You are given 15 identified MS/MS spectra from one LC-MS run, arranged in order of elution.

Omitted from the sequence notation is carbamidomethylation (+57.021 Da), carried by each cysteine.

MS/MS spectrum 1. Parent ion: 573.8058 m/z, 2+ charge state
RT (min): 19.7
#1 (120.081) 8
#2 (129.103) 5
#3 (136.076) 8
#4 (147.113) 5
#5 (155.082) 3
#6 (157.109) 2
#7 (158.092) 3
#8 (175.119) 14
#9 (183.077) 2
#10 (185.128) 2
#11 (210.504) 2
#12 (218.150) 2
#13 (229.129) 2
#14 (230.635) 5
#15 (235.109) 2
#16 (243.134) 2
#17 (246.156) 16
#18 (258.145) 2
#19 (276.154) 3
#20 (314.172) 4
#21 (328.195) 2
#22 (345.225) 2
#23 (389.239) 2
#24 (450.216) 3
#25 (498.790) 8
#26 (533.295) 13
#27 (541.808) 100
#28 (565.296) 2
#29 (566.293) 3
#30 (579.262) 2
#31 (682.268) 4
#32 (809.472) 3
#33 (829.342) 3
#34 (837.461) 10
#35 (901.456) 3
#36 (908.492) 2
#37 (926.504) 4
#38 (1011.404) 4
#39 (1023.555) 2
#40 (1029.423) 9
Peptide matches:
1) RGLIQGM(ox)EAR (0.90)
Mods: oxidation on M7; Theoretical neutral mass: 1145.5975 Da; Protein: Elongation factor G (fusA, Q18CF4); Taxon: Clostridioides difficile; Residues the ladder does not order: R1-Q5, G6-E8
Marked peaks: 157.109 is y(1)-H2O, 158.092 is y(1)-NH3, 175.119 is y(1), 229.129 is y(2)-NH3, 246.156 is y(2), 541.808 is parent-CH4SO++, 565.296 is parent-NH3++, 579.262 is y(5), 837.461 is b(8)-CH4SO, 901.456 is b(8), 908.492 is b(9)-CH4SO, 926.504 is y(9)-CH4SO

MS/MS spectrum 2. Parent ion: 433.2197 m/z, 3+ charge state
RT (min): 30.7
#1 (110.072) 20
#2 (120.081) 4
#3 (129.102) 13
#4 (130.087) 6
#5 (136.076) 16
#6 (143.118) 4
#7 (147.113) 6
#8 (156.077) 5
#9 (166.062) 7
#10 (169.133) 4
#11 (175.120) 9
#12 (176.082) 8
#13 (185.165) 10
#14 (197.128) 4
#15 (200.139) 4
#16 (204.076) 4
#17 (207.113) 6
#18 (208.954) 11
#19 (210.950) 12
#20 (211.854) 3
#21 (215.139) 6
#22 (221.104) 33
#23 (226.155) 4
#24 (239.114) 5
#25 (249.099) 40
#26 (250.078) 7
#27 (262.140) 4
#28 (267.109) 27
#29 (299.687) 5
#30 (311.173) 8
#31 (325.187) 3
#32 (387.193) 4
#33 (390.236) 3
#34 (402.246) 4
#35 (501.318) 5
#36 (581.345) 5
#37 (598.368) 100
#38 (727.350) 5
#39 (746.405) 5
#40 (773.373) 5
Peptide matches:
1) M(ox)GIAYDQIKDK (0.90)
Mods: oxidation on M1; Theoretical neutral mass: 1296.6384 Da; Protein: (R)-2-hydroxy-4-methylpentanoate CoA-transferase (hadA, Q5U921); Taxon: Clostridioides difficile; Residues the ladder does not order: M1-Y5, D6-I8
Marked peaks: 129.102 is y(1)-H2O, 130.087 is y(1)-NH3, 136.076 is imm Y, 147.113 is y(1), 262.140 is y(2), 325.187 is b(4)-CH4SO, 390.236 is y(3), 746.405 is y(6)

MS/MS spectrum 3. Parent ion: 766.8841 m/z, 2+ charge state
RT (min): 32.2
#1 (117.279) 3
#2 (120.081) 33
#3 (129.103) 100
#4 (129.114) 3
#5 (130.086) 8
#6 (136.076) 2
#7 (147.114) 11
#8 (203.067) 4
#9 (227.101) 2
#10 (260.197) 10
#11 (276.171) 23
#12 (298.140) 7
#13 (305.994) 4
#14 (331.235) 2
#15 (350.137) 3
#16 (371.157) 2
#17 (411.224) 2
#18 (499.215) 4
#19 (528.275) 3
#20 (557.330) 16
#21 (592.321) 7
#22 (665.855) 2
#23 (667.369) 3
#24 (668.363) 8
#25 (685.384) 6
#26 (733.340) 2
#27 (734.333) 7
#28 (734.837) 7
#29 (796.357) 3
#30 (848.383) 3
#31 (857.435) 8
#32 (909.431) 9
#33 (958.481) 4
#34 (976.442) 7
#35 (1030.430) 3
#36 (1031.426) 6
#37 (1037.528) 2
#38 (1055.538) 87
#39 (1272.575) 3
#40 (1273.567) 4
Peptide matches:
1) SDFKPTGDQPEAIK (0.99)
Mods: none; Theoretical neutral mass: 1531.7518 Da; Protein: UvrABC system protein B (uvrB, Q180R0); Taxon: Clostridioides difficile; Residues the ladder does not order: S1-D2, P10-E11
Marked peaks: 120.081 is imm F, 129.103 is y(1)-H2O, 130.086 is y(1)-NH3, 147.114 is y(1), 203.067 is b(2), 227.101 is int PE, 260.197 is y(2), 276.171 is int FK, 298.140 is int PEA, 331.235 is y(3), 350.137 is b(3), 371.157 is int PTGD, 411.224 is int PEAI, 499.215 is int PTGDQ, 528.275 is y(10)++, 557.330 is y(5), 592.321 is y(11)++, 665.855 is y(12)++, 667.369 is y(6)-H2O, 668.363 is y(6)-NH3, 685.384 is y(6), 733.340 is b(7), 848.383 is b(8), 857.435 is y(8), 958.481 is y(9), 976.442 is b(9), 1037.528 is y(10)-H2O, 1055.538 is y(10), 1273.567 is b(12)

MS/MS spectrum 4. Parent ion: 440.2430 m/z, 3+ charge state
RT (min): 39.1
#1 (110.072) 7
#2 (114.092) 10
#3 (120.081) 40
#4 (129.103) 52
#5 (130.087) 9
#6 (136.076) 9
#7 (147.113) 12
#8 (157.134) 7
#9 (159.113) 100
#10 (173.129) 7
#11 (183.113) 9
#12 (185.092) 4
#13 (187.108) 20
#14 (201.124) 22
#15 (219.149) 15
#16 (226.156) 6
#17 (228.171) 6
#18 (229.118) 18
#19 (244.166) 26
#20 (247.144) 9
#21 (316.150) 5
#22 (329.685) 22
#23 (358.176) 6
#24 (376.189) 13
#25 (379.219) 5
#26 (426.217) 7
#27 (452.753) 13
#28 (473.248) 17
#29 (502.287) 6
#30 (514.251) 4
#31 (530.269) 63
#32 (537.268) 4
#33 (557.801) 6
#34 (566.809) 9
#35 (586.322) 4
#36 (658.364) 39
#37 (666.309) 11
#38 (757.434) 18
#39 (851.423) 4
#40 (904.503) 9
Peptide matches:
1) SVEVFVKGPGSGR (0.99)
Mods: none; Theoretical neutral mass: 1317.7041 Da; Protein: Small ribosomal subunit protein uS11 (rpsK, Q18CI7); Taxon: Clostridioides difficile; Residues the ladder does not order: S1-V2, P9-R13
Marked peaks: 120.081 is imm F, 159.113 is a(2), 187.108 is b(2), 201.124 is int VE-CO, 219.149 is int VF-CO, 228.171 is int VK, 229.118 is int VE, 247.144 is int VF, 316.150 is b(3), 329.685 is y(7)++, 358.176 is int EVF-H2O, 376.189 is int EVF, 379.219 is y(8)++, 452.753 is y(9)++, 473.248 is y(5), 502.287 is y(10)++, 530.269 is y(6), 557.801 is y(11)-H2O++, 566.809 is y(11)++, 658.364 is y(7), 757.434 is y(8), 904.503 is y(9)

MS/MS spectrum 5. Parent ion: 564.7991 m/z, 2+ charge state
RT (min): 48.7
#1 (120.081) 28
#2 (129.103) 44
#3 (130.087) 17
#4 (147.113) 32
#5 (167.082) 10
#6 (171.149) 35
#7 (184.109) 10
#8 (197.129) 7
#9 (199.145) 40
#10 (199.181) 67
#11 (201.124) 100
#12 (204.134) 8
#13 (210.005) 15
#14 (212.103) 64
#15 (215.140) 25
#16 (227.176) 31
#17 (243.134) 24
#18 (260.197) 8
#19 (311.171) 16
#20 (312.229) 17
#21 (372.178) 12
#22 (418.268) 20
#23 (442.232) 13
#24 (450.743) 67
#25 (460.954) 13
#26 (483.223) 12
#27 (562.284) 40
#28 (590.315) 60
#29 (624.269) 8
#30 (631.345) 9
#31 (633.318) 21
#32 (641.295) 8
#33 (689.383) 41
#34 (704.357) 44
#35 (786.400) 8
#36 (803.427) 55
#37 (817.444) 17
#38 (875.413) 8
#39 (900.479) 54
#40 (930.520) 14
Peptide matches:
1) DIPNVGDSAIK (0.99)
Mods: none; Theoretical neutral mass: 1127.5823 Da; Protein: DNA-directed RNA polymerase subunit beta (rpoB, Q18CF1); Taxon: Clostridioides difficile; Residues the ladder does not order: D1-I2, G6-D7, S8-A9
Marked peaks: 129.103 is y(1)-H2O, 130.087 is y(1)-NH3, 147.113 is y(1), 184.109 is int PN-CO, 201.124 is a(2), 212.103 is int PN, 260.197 is y(2), 311.171 is int PNV, 418.268 is y(4), 442.232 is y(9)-NH3++, 450.743 is y(9)++, 483.223 is int PNVGD, 590.315 is y(6), 689.383 is y(7), 786.400 is y(8)-NH3, 803.427 is y(8), 900.479 is y(9)
Probably co-isolated: VVLIAAPSSSGK (2+), giving 199.145 is b(2), 204.134 is y(2), 312.229 is b(3), 562.284 is y(6), 633.318 is y(7), 704.357 is y(8), 817.444 is y(9)

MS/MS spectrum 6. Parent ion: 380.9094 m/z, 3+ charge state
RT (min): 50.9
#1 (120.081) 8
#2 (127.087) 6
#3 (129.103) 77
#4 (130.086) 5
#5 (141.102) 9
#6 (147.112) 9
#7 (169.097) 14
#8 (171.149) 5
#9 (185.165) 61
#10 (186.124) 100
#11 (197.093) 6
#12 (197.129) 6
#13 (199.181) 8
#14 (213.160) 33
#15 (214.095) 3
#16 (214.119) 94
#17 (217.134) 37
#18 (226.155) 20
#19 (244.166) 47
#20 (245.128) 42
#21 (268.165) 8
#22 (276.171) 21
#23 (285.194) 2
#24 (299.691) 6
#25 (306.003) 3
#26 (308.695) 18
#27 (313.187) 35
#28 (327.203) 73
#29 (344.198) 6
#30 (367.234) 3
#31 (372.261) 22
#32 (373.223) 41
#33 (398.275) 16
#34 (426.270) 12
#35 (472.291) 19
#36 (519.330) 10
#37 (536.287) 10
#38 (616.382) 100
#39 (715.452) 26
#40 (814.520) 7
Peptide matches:
1) IVNVVPFKPK (0.99)
Mods: none; Theoretical neutral mass: 1139.7067 Da; Protein: Molybdopterin molybdenumtransferase (CD630_20690, Q188D6); Taxon: Clostridioides difficile; Residues the ladder does not order: I1-V2
Marked peaks: 120.081 is imm F, 129.103 is y(1)-H2O, 130.086 is y(1)-NH3, 147.112 is y(1), 185.165 is a(2), 186.124 is int VN-CO, 197.129 is int VP, 213.160 is b(2), 214.119 is int VN, 217.134 is int PF-CO, 226.155 is y(2)-H2O, 244.166 is y(2), 245.128 is int PF, 276.171 is int FK, 308.695 is y(5)++, 313.187 is int VNV, 327.203 is b(3), 344.198 is int VPF, 372.261 is y(3), 373.223 is int PFK, 398.275 is a(4), 426.270 is b(4), 472.291 is int VPFK, 519.330 is y(4), 616.382 is y(5), 715.452 is y(6), 814.520 is y(7)

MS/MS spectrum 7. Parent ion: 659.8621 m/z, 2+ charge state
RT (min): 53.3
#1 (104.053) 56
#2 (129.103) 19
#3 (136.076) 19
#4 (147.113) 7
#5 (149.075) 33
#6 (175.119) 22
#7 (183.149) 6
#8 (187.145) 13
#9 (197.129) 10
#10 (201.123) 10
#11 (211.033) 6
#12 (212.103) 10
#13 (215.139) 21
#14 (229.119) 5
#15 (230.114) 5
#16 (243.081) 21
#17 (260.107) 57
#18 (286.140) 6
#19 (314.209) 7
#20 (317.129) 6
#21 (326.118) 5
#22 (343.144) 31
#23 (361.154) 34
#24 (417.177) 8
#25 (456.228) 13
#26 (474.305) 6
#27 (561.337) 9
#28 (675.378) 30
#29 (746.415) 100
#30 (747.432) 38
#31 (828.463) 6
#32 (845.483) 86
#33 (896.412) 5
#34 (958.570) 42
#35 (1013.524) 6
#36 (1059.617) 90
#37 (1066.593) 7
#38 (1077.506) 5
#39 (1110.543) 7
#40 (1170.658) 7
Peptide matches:
1) MQTLVANSSVIR (0.99)
Mods: none; Theoretical neutral mass: 1317.7075 Da; Protein: Aminotransferase (CD630_28280, Q183R4); Taxon: Clostridioides difficile; Residues the ladder does not order: M1-Q2, S9-I11
Marked peaks: 104.053 is imm M, 175.119 is y(1), 187.145 is int TL-CO, 197.129 is int TL-H2O, 212.103 is int QT-H2O, 215.139 is int TL, 230.114 is int QT, 243.081 is b(2)-NH3, 260.107 is b(2), 314.209 is int TLV, 343.144 is b(3)-H2O, 361.154 is b(3), 456.228 is b(4)-H2O, 474.305 is y(4), 561.337 is y(5), 675.378 is y(6), 746.415 is y(7), 828.463 is y(8)-NH3, 845.483 is y(8), 958.570 is y(9), 1059.617 is y(10), 1170.658 is y(11)-NH3

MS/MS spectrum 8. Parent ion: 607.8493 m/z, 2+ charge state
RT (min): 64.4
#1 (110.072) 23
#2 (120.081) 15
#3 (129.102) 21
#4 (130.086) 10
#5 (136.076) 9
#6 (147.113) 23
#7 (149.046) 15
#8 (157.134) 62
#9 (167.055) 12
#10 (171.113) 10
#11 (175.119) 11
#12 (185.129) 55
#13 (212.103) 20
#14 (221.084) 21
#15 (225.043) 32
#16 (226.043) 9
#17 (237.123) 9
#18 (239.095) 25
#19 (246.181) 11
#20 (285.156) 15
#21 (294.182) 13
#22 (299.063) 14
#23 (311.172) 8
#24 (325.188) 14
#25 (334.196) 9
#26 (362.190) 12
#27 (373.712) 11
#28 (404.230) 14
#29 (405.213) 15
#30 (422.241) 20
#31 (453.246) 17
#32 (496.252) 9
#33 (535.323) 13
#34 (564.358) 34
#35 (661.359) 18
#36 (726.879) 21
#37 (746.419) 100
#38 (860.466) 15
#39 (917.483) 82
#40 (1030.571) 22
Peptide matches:
1) LAIGNPNIQFK (0.99)
Mods: none; Theoretical neutral mass: 1213.6819 Da; Protein: DNA mismatch repair protein MutL (mutL, Q187T7); Taxon: Clostridioides difficile; Residues the ladder does not order: L1-A2
Marked peaks: 120.081 is imm F, 129.102 is y(1)-H2O, 130.086 is y(1)-NH3, 147.113 is y(1), 157.134 is a(2), 171.113 is int IG, 185.129 is b(2), 212.103 is int NP, 285.156 is int IGN, 294.182 is y(2), 325.188 is y(5)++, 373.712 is y(6)++, 404.230 is y(3)-H2O, 405.213 is y(3)-NH3, 422.241 is y(3), 453.246 is int PNIQ, 535.323 is y(4), 746.419 is y(6), 860.466 is y(7), 917.483 is y(8), 1030.571 is y(9)

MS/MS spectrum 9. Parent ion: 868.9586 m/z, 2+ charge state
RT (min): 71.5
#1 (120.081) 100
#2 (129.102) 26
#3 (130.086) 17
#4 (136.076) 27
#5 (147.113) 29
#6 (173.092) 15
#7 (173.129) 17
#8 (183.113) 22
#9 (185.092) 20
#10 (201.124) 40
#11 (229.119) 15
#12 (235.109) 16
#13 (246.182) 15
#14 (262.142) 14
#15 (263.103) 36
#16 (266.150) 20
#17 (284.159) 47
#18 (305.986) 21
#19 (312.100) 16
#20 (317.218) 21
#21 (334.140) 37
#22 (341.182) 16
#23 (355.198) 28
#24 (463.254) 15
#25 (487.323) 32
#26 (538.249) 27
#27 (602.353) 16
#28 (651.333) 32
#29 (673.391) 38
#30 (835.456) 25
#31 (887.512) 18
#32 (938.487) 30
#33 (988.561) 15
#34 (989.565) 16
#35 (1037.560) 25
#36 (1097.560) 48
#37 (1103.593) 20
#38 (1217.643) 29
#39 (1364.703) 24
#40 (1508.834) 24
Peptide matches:
1) VTTAFNDTTIADGIAVK (0.99)
Mods: none; Theoretical neutral mass: 1735.8992 Da; Protein: L-threonine dehydratase catabolic TdcB (tdcB, Q182J9); Taxon: Clostridioides difficile; Residues the ladder does not order: V1-T2, T3-A4, T9-I10, G13-I14
Marked peaks: 120.081 is imm F, 129.102 is y(1)-H2O, 130.086 is y(1)-NH3, 147.113 is y(1), 173.092 is int TA, 173.129 is a(2), 183.113 is b(2)-H2O, 201.124 is b(2), 246.182 is y(2), 284.159 is b(3)-H2O, 317.218 is y(3), 355.198 is b(4)-H2O, 487.323 is y(5), 602.353 is y(6), 673.391 is y(7), 887.512 is y(9), 988.561 is y(10), 989.565 is y(10) M+1, 1103.593 is y(11), 1217.643 is y(12), 1364.703 is y(13)

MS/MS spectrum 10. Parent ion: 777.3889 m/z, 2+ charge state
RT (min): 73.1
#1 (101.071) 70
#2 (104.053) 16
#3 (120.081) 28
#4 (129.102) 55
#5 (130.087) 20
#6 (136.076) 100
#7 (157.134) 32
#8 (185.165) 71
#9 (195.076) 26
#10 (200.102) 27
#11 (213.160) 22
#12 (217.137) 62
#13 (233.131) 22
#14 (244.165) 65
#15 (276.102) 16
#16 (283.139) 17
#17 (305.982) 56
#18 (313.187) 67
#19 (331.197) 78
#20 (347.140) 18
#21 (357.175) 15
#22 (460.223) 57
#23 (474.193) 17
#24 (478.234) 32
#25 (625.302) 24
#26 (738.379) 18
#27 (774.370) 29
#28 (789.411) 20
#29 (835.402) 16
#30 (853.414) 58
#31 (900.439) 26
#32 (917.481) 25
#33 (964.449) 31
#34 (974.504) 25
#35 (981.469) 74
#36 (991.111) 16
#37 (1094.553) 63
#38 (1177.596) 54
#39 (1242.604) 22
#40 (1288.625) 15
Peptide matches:
1) IAQM(ox)IQDLFM(ox)SPK (0.99)
Mods: oxidation on M4 and oxidation on M10; Theoretical neutral mass: 1552.7629 Da; Protein: Glycerol-3-phosphate dehydrogenase [NAD(P)+] (gpsA, Q182W5); Taxon: Clostridioides difficile; Residues the ladder does not order: I1-Q3, P12-K13
Marked peaks: 101.071 is imm Q, 104.053 is imm M, 120.081 is imm F, 129.102 is y(1)-H2O, 130.087 is y(1)-NH3, 157.134 is a(2), 200.102 is int AQ, 244.165 is y(2), 276.102 is int QM(ox), 313.187 is b(3), 331.197 is y(3), 347.140 is int AQM(ox), 357.175 is int IQD, 460.223 is b(4), 478.234 is y(4), 625.302 is y(5), 738.379 is y(6), 789.411 is y(7)-CH4SO, 835.402 is y(7)-H2O, 853.414 is y(7), 964.449 is y(8)-NH3, 981.469 is y(8), 1094.553 is y(9), 1177.596 is y(10)-CH4SO

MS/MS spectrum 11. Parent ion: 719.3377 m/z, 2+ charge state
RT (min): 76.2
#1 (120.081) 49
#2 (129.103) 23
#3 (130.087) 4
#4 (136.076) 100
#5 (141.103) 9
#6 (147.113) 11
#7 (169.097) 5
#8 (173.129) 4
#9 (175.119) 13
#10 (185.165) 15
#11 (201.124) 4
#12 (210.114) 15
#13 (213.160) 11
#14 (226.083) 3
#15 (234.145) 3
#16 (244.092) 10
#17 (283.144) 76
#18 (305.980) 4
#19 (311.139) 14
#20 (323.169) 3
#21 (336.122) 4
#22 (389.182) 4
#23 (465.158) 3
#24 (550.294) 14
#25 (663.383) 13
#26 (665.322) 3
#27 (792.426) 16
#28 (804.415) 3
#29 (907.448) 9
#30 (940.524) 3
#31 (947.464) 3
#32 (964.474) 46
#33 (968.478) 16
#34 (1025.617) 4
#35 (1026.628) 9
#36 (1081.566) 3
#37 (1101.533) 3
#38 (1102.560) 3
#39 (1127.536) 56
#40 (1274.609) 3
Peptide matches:
1) YFYGDEIVFER (0.99)
Mods: none; Theoretical neutral mass: 1436.6612 Da; Protein: Spore cortex-lytic enzyme pre-pro-form (sleC, Q188Z5); Taxon: Clostridioides difficile; Residues the ladder does not order: V8-E10
Marked peaks: 120.081 is imm F, 136.076 is imm Y, 175.119 is y(1), 185.165 is int IV-CO, 213.160 is int IV, 283.144 is a(2), 311.139 is b(2), 336.122 is int YGD, 550.294 is y(4), 663.383 is y(5), 792.426 is y(6), 907.448 is y(7), 964.474 is y(8), 1127.536 is y(9), 1274.609 is y(10)

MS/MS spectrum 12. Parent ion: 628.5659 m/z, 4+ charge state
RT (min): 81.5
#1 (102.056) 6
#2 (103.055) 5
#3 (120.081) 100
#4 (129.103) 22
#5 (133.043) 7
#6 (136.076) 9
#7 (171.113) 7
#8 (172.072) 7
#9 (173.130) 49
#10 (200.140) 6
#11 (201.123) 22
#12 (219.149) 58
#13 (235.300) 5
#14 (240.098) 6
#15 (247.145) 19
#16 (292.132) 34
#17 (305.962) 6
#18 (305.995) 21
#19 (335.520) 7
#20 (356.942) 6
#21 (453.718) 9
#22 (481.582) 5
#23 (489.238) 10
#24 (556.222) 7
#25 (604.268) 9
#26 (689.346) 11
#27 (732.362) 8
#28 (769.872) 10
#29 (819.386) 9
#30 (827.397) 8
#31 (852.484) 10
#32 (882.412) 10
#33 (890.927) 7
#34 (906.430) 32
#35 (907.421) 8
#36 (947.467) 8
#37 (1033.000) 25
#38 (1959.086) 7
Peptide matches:
1) VFSIGNIQNFDKEISSKDEGQR (0.90)
Mods: none; Theoretical neutral mass: 2510.2401 Da; Protein: Oxidoreductase (CD630_16230, Q186H7); Taxon: Clostridioides difficile; Residues the ladder does not order: V1-F2, S3-I4, G5-N6, Q8-N9, F10-I14, E19-R22
Marked peaks: 102.056 is imm E, 120.081 is imm F, 171.113 is int IG, 172.072 is int GN, 173.130 is int SI-CO, 201.123 is int SI, 219.149 is a(2), 247.145 is b(2), 453.718 is y(8)++, 489.238 is y(4), 604.268 is y(5), 732.362 is y(6), 769.872 is y(13)++, 819.386 is y(7), 882.412 is y(15)-NH3++, 890.927 is y(15)++, 906.430 is y(8), 947.467 is y(16)++, 1033.000 is y(18)++

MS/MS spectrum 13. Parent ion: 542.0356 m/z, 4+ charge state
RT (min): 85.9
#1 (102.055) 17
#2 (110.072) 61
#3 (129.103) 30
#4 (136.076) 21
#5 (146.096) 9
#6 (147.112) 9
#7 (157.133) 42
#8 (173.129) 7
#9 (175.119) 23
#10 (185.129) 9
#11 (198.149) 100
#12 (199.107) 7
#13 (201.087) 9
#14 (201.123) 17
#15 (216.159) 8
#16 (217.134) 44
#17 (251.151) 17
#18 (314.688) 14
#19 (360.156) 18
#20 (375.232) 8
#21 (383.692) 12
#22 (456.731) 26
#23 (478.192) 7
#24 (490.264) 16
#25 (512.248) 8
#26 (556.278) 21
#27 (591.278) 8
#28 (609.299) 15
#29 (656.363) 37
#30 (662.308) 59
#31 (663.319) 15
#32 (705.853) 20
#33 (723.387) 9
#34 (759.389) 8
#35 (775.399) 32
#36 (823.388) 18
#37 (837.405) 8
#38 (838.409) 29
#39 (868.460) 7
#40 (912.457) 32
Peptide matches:
1) LGDKEIVAEVAQHIGDDTVR (0.90)
Mods: none; Theoretical neutral mass: 2164.1124 Da; Protein: ATP synthase subunit beta (atpD, Q180W5); Taxon: Clostridioides difficile; Residues the ladder does not order: L1-I6, A8-V10, A11-Q12, G15-D16, T18-V19
Marked peaks: 102.055 is imm E, 110.072 is imm H, 173.129 is int TV-CO, 175.119 is y(1), 199.107 is b(4)-NH3++, 201.087 is int AE, 201.123 is int TV, 251.151 is int HI, 375.232 is y(3), 456.731 is y(8)++, 490.264 is y(4), 512.248 is y(9)-NH3++, 556.278 is y(10)++, 656.363 is b(6), 662.308 is y(6), 705.853 is y(13)++, 775.399 is y(7), 912.457 is y(8)

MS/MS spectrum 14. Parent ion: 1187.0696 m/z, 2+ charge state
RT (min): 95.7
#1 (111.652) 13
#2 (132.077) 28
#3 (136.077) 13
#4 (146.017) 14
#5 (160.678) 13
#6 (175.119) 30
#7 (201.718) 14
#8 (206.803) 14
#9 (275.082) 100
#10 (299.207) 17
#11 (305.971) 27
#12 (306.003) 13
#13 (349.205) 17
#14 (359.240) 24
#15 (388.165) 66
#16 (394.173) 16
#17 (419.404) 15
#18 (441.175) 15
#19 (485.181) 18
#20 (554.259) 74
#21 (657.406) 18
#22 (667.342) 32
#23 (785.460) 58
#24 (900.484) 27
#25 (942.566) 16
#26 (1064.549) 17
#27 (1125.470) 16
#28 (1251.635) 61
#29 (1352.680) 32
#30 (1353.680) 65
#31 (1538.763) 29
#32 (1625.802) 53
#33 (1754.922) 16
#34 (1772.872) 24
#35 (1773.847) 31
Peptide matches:
1) NCLGGVFSWTSTYDQANILAR (0.99)
Mods: only the fixed ones; Theoretical neutral mass: 2372.1219 Da; Protein: Peroxiredoxin (cotE, Q18BV5); Taxon: Clostridioides difficile; Residues the ladder does not order: N1-C2, G4-V6, S11-Y13, A16-I18, L19-A20
Marked peaks: 136.077 is imm Y, 175.119 is y(1), 275.082 is b(2), 359.240 is y(3), 388.165 is b(3), 485.181 is b(5)-NH3, 657.406 is y(6), 785.460 is y(7), 900.484 is y(8), 1251.635 is y(11), 1352.680 is y(12), 1538.763 is y(13), 1625.802 is y(14), 1772.872 is y(15)

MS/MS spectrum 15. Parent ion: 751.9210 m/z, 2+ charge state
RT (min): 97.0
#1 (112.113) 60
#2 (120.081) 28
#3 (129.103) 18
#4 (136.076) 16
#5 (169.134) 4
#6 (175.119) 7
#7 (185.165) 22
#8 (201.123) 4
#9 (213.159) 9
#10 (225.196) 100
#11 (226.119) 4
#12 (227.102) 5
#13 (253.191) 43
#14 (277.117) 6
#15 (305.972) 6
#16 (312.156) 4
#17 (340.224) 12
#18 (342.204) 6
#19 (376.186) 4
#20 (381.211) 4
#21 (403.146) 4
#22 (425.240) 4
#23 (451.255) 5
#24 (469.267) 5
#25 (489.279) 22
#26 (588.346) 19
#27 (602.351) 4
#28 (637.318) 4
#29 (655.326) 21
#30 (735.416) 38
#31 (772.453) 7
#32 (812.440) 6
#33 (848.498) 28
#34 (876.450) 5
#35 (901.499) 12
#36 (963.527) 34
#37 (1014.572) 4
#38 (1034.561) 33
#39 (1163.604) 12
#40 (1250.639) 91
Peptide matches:
1) IVEFIEGIVAEVGK (0.90)
Mods: none; Theoretical neutral mass: 1501.8392 Da; Protein: Polyribonucleotide nucleotidyltransferase (pnp, Q18BI4); Taxon: Clostridioides difficile; Residues the ladder does not order: I1-V2, G7-I8, V9-K14
Marked peaks: 120.081 is imm F, 129.103 is y(1)-H2O, 185.165 is a(2), 213.159 is b(2), 342.204 is b(3), 451.255 is y(9)++, 489.279 is b(4), 602.351 is b(5), 772.453 is y(8), 901.499 is b(8), 1014.572 is y(10)

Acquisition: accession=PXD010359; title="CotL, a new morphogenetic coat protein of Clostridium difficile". This sample is of Clostridioides difficile 630 origin. Recorded for this sample: strain: 630; material: spores; extract: total spore proteins, urea 8 M. Enzyme: trypsin. Fragmentation was carried out by HCD, with Q Exactive HF as the instrument.